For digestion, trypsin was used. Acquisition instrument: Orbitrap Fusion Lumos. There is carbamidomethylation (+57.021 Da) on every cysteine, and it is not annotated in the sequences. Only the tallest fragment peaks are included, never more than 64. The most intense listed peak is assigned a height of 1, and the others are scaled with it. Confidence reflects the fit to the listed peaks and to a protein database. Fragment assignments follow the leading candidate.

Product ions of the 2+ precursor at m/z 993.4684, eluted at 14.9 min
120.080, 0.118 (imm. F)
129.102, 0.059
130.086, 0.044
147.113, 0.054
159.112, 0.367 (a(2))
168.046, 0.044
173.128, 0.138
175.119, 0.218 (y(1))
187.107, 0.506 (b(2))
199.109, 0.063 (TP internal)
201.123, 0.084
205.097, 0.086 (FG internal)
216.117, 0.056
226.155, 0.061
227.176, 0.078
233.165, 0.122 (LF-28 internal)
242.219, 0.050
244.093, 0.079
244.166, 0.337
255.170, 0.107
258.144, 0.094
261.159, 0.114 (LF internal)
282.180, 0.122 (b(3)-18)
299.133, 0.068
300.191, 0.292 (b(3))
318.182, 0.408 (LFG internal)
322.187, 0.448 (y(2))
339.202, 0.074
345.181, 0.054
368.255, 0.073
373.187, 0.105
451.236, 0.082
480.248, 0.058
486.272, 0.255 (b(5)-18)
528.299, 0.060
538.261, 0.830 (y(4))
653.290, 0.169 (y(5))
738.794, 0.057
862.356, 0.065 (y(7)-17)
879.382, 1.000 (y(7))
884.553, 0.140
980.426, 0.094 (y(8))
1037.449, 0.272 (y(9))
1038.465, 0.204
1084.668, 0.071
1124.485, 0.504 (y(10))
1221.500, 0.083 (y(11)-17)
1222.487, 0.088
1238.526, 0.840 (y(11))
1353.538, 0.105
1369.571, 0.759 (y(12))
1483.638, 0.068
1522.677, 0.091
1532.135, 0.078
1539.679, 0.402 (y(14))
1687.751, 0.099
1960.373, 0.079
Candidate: SVLFGLMNSGTPEDSEFR
Estimated confidence: high, 99%
PTMs: none
Molecular formula: C86H132N22O30S
Precursor error: +1.1 ppm
Share of listed intensity explained: 73%
Backbone bonds with an ion: 13 of 17